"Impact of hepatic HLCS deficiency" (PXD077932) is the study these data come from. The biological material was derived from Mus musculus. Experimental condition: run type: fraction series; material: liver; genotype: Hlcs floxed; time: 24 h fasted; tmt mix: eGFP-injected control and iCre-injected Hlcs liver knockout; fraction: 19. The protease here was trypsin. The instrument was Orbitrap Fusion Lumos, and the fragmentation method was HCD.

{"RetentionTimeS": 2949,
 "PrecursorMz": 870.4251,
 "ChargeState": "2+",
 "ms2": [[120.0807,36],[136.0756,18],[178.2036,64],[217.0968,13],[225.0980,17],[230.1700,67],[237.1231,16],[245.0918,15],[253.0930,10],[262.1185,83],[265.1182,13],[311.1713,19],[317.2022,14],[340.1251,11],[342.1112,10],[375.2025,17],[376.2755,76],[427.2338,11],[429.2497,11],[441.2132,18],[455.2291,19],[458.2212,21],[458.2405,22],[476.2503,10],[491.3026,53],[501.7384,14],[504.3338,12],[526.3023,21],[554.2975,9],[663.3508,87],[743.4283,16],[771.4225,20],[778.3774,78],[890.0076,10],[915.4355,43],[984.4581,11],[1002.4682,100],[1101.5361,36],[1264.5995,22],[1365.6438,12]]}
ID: FNLTYVSHDGDDK(+229.16), probability 99%
Modified residues: a TMT 6/10/11-plex tag on K13
Molecular formula: C74[13C]4H115N18[15N]O26
Theoretical neutral mass: 1738.8365 Da
Precursor mass error: -0.5 ppm
Bonds covered: 10 of 12
Species: Mus musculus
Measured neutral mass: 1738.836 Da
Order taken from the database: F1-N2, G10-D11
Labelled peaks: 376.2755 (y1); 491.3026 (y2); 663.3508 (y4); 778.3774 (y5); 915.4355 (y6); 458.2212 (y6(2+)); 1002.4682 (y7); 501.7384 (y7(2+)); 1101.5361 (y8); 1264.5995 (y9); 1365.6438 (y10); 262.1185 (b2); 375.2025 (b3); 476.2503 (b4); 984.4581 (y7-18); 245.0918 (b2-17); 458.2405 (b4-18); 225.0980 (int(SH)); 237.1231 (int(TY-28)); 253.0930 (int(HD)); 265.1182 (int(TY)); 340.1251 (int(SHD)); 120.0807 (Imm-F); 136.0756 (Imm-Y); 230.1700 (whole tag)